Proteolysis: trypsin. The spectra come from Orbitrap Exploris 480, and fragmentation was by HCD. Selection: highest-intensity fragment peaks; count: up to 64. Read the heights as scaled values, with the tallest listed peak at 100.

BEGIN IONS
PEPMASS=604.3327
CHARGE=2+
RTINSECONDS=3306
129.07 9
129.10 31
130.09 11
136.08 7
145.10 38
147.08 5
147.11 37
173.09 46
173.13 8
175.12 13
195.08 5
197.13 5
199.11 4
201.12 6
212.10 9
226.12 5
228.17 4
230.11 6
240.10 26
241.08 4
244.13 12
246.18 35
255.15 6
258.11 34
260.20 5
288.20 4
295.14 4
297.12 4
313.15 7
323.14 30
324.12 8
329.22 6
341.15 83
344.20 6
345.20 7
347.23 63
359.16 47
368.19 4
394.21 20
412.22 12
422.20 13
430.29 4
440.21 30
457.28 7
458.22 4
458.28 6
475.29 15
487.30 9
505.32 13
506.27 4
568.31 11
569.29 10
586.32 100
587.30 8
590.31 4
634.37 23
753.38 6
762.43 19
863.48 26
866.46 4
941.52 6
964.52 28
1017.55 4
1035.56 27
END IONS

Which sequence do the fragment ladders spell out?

The precursor sits at m/z 604.3327 with charge 2+, so the neutral mass is 1206.651 Da.

y ladder, starting at 19.018 for water plus a proton, read from the C-terminus:
y1 175.12: +156.10 = R
y2 288.20: +113.08 = L/I
y4 487.30: +199.10 = maybe A + Q; order not shown
y5 634.37: +147.07 = F
y6 762.43: +128.06 = Q
y7 863.48: +101.05 = T
y8 964.52: +101.04 = T
y9 1035.56: +71.04 = A
Last y -> MH+ (whole peptide): 172.10 = maybe A + T; order not shown

b ladder, read from the N-terminal end, beginning with a proton (1.007):
b2 173.09: +172.08 = maybe A + T; order not shown
b3 244.13: +71.04 = A

Reading, N- to C-terminus: [gap 172.08]ATTQF[gap 199.10]LR (unresolved stretches are given as masses). Read L as L or I.

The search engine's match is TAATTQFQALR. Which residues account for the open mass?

The gap of 172.08 is TA, calculated 172.085.
The gap of 199.10 is QA, calculated 199.096.
The whole peptide comes to 1206.636 Da, against 1206.651 measured.

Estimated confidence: probable
Ions assigned: [(175.12, "y1"), (288.20, "y2"), (487.30, "y4"), (634.37, "y5"), (762.43, "y6"), (863.48, "y7"), (964.52, "y8"), (1035.56, "y9"), (173.09, "b2"), (244.13, "b3"), (1017.55, "y9-H2O"), (226.12, "b3-H2O"), (145.10, "a2")]